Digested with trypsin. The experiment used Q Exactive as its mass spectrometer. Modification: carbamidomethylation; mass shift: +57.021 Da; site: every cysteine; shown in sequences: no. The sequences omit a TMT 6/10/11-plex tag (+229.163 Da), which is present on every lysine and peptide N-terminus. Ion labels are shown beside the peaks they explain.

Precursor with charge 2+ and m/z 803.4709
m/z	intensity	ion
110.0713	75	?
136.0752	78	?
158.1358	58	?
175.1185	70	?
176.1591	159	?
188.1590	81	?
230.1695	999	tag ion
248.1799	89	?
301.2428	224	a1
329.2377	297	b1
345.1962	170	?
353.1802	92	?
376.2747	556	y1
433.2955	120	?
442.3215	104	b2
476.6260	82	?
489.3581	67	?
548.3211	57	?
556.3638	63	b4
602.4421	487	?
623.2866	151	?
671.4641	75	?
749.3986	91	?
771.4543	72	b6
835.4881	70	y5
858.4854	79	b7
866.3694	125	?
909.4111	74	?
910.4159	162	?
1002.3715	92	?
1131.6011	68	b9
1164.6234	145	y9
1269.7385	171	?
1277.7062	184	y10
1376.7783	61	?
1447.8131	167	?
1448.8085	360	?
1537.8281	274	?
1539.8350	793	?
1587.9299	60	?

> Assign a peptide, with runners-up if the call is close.
VLGGSQSICVK (99%)

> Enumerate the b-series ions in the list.
b1, b2, b4, b6, b7 and b9.

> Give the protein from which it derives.
Amine oxidase (NEMVEDRAFT_v1g136792, A7SXJ4), residues 200 to 210.